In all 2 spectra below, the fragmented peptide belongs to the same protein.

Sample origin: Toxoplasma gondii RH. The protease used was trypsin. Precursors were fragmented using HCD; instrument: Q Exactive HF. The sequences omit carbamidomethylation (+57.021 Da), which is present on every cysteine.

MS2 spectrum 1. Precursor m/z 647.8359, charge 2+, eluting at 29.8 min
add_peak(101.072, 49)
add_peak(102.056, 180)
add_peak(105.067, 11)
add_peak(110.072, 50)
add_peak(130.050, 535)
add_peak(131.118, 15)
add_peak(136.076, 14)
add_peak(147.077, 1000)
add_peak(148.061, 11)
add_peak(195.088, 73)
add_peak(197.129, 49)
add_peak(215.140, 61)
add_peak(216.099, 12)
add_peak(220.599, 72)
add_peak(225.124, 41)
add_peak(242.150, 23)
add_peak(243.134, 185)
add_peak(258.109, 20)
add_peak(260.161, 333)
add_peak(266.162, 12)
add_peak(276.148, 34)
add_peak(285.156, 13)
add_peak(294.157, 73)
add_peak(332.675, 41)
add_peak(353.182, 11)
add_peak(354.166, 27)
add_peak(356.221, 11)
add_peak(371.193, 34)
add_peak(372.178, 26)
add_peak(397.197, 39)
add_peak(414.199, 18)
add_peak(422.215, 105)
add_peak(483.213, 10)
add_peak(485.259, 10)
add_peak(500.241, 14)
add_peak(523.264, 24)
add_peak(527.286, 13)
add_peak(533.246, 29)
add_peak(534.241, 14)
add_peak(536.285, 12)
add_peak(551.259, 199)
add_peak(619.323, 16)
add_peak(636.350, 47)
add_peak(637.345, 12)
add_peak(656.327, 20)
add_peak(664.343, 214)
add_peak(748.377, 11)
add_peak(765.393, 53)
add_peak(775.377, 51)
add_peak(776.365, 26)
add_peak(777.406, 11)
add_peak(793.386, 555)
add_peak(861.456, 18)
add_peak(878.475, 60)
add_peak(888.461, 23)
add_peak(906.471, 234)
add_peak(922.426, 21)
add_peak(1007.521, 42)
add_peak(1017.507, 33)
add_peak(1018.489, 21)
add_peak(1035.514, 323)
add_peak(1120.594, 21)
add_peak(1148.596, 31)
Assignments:
m/z 101.072: imm(Q)
m/z 102.056: imm(E)
m/z 110.072: imm(H)
m/z 130.050: y1-NH3+
m/z 147.077: y1+
m/z 195.088: b2+
m/z 242.150: y2-H2O+
m/z 243.134: y2-NH3+
m/z 258.109: QE internal
m/z 260.161: y2+
m/z 266.162: a3+
m/z 276.148: b3-H2O+
m/z 285.156: GVQ internal
m/z 294.157: b3+
m/z 332.675: b6++
m/z 356.221: LEI internal
m/z 371.193: y3-H2O+
m/z 372.178: y3-NH3+
m/z 397.197: b7++
m/z 414.199: GVQE internal
m/z 422.215: b4+
m/z 485.259: y4-NH3+
m/z 523.264: a5+
m/z 533.246: b5-H2O+
m/z 551.259: b5+
m/z 636.350: a6+
m/z 664.343: b6+
m/z 765.393: a7+
m/z 775.377: b7-H2O+
m/z 776.365: b7-NH3+
m/z 793.386: b7+
m/z 878.475: a8+
m/z 888.461: b8-H2O+
m/z 906.471: b8+
m/z 1007.521: a9+
m/z 1017.507: b9-H2O+
m/z 1018.489: b9-NH3+
m/z 1035.514: b9+
m/z 1148.596: b10+
ID: HGVQELEIELQ, probability 0.99

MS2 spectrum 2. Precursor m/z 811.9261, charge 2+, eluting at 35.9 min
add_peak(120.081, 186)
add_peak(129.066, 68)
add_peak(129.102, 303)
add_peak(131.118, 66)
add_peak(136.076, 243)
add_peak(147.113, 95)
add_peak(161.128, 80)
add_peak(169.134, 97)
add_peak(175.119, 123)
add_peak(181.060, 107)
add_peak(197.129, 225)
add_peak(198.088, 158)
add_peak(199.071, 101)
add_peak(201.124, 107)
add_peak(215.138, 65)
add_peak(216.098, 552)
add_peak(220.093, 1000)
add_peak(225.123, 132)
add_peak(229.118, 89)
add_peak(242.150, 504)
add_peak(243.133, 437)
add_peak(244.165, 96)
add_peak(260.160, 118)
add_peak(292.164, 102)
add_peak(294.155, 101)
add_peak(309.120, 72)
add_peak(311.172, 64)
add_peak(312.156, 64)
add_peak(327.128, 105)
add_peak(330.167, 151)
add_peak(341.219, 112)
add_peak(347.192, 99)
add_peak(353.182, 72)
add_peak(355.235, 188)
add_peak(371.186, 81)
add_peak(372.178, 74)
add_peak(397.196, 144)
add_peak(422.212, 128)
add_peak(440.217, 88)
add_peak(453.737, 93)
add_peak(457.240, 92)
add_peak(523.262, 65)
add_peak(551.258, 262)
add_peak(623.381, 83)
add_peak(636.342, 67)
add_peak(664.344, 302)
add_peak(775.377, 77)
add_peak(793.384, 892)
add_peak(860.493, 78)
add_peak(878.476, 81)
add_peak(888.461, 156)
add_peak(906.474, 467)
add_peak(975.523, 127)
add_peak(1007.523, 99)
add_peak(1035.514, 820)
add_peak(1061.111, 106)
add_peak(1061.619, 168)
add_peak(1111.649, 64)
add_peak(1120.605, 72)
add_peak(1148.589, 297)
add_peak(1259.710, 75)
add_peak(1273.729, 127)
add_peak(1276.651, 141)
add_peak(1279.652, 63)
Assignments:
m/z 198.088: QS-H2O internal
m/z 216.098: QS internal
m/z 242.150: y2-H2O+
m/z 243.133: y2-NH3+
m/z 260.160: y2+
m/z 294.155: b3+
m/z 330.167: y3-NH3+
m/z 347.192: y3+
m/z 372.178: ELE internal
m/z 397.196: b7++
m/z 422.212: b4+
m/z 453.737: b8++
m/z 457.240: y4-H2O+
m/z 523.262: a5+
m/z 551.258: b5+
m/z 636.342: a6+
m/z 664.344: b6+
m/z 775.377: b7-H2O+
m/z 793.384: b7+
m/z 878.476: a8+
m/z 888.461: b8-H2O+
m/z 906.474: b8+
m/z 1035.514: b9+
m/z 1120.605: a10+
m/z 1148.589: b10+
m/z 1276.651: b11+
ID: HGVQELEIELQSQL, probability 0.99

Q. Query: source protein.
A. Keratin, type I cytoskeletal 9 (KRT9, P35527, Homo sapiens).

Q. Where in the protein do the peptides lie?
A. HGVQELEIELQ (375-385), HGVQELEIELQSQL (375-388).

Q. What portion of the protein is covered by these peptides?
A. Covered residues: 14/623 (2%).